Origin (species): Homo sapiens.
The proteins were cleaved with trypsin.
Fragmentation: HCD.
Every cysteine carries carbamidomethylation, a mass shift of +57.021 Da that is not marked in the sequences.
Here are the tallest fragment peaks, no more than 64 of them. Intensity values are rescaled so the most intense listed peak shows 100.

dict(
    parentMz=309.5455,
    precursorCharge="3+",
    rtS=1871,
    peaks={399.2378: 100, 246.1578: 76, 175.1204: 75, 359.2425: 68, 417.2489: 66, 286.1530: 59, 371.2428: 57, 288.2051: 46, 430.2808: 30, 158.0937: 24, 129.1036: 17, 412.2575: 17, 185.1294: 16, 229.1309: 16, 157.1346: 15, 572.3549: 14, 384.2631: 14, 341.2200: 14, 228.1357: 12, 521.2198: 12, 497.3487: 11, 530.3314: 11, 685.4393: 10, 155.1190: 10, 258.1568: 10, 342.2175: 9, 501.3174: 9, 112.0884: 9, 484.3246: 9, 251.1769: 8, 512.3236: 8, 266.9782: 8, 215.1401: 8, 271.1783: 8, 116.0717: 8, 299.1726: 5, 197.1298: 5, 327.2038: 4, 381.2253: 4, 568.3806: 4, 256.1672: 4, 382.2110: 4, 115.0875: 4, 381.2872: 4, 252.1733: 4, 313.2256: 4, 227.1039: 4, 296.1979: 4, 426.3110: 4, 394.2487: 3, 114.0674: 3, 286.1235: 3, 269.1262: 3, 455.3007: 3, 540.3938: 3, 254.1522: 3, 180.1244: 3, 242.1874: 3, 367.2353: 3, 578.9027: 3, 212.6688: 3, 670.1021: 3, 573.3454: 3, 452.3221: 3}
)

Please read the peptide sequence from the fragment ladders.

In neutral form, the 3+ precursor at m/z 309.5455 has a mass of 925.615 Da.

y series from the C-terminal end, starting value H2O + H+ (19.018):
y1 175.1204: +156.1026 = R
y2 246.1578: +71.0374 = A
y3 359.2425: +113.0847 = L/I
y4 430.2808: +71.0383 = A
y5 501.3174: +71.0366 = A
y6 572.3549: +71.0375 = A
y7 685.4393: +113.0844 = L/I
Subtract the last y ion from the whole peptide (MH+): 241.18 = a gap consistent with K + L/I

b series, read from the N-terminus, beginning at a proton (1.007):
b2 242.1874: +241.1801 = a gap consistent with K + L/I
b4 426.3110: +184.1236 = a gap consistent with A + L/I
b5 497.3487: +71.0377 = A
b6 568.3806: +71.0319 = A
Last b ion to MH+ minus water: 340.23 = a gap, not read here

Sequence with mass gaps: [gap 241.1801]LAAALAR. L = Leu or Ile.

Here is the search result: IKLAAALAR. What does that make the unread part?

IK accounts for the 241.1801 gap (calc. 241.179).
Whole peptide: calculated 925.607 Da, measured 925.615.

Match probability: 0.99
Interpreted peaks:
y1	175.1204
y2	246.1578
y3	359.2425
y3^2+	180.1244
y4	430.2808
y5	501.3174
y6	572.3549
y7	685.4393
b2	242.1874
b4	426.3110
b5	497.3487
b6	568.3806
y1-17	158.0937
y2-17	229.1309
y3-17	342.2175
a6	540.3938
int LAA	256.1672
int KLA	313.2256
int LAAA	327.2038
int KLAA	384.2631
Imm-R-17	112.0884